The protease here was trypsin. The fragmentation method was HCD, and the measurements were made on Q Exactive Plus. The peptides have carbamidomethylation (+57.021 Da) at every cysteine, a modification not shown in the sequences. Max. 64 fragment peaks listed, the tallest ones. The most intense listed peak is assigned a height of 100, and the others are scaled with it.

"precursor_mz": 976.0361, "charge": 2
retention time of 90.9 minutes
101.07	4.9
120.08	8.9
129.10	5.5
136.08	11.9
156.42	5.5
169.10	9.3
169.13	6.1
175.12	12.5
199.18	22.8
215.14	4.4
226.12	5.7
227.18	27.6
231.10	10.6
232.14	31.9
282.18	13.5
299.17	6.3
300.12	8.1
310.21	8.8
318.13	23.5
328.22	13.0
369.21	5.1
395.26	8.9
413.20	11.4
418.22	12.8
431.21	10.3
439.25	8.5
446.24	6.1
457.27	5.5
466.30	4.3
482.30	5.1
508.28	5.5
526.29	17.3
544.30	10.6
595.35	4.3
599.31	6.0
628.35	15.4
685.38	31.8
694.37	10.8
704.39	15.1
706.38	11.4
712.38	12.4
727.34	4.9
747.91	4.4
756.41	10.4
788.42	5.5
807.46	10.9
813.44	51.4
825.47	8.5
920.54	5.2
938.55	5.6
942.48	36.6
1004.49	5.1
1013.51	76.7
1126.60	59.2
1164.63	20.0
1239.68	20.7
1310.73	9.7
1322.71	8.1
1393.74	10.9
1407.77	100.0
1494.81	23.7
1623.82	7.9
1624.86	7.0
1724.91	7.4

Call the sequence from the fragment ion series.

The 2+ precursor at m/z 976.0361 corresponds to a neutral mass of 1950.058 Da.

The y series is read from the C-terminus and starts from water plus a proton (19.018):
y1 175.12: +156.10 = R
y2 232.14: +57.02 = G
y3 418.22: +186.08 = W
y5 628.35: +210.13 = possibly L/I + P (order not shown)
y6 685.38: +57.03 = G
y7 756.41: +71.03 = A
y8 813.44: +57.03 = G
y9 942.48: +129.04 = E
y10 1013.51: +71.03 = A
y11 1126.60: +113.09 = L/I
y12 1239.68: +113.08 = L/I
y13 1310.73: +71.05 = A
y14 1407.77: +97.04 = P
y15 1494.81: +87.04 = S
y17 1724.91: +230.10 = possibly E + T, or M + V (order not shown)
MH+ - last y ion: 226.15 = a gap consistent with L/I + L/I

b series | from N-terminus | start H+ (1.007):
b2 227.18: +226.17 = a gap consistent with L/I + L/I
b3 328.22: +101.04 = T
b4 457.27: +129.05 = E
b5 544.30: +87.03 = S
b7 712.38: +168.08 = possibly A + P (order not shown)
b8 825.47: +113.09 = L/I
b9 938.55: +113.08 = L/I

Combined: [226.17 Da]TESPALLAEGAG[210.13 Da]WGR. These steps give only the mass of each gap. Mass does not tell L from I, so L stands for either.

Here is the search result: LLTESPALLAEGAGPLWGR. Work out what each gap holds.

LL weighs 226.168, for the gap of 226.17.
PL weighs 210.137, for the gap of 210.13.
Its calculated mass is 1950.057 Da, and the precursor gives 1950.058.

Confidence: near certain
Identified fragments: 169.10 (PA internal), 175.12 (y1), 199.18 (a2), 215.14 (LT internal), 226.12 (AGP internal), 227.18 (b2), 231.10 (TE internal), 232.14 (y2), 282.18 (PAL internal), 300.12 (TES-H2O internal), 310.21 (b3-H2O), 318.13 (TES internal), 328.22 (b3), 369.21 (SPAL internal), 395.26 (PALL internal), 418.22 (y3), 431.21 (LTES internal), 439.25 (b4-H2O), 457.27 (b4), 466.30 (PALLA internal), 526.29 (b5-H2O), 544.30 (b5), 628.35 (y5), 685.38 (y6), 694.37 (b7-H2O), 704.39 (y14++), 712.38 (b7), 747.91 (y15++), 756.41 (y7), 807.46 (b8-H2O), 813.44 (y8), 825.47 (b8), 920.54 (b9-H2O), 938.55 (b9), 942.48 (y9), 1013.51 (y10), 1126.60 (y11), 1239.68 (y12), 1310.73 (y13), 1407.77 (y14), 1494.81 (y15), 1724.91 (y17)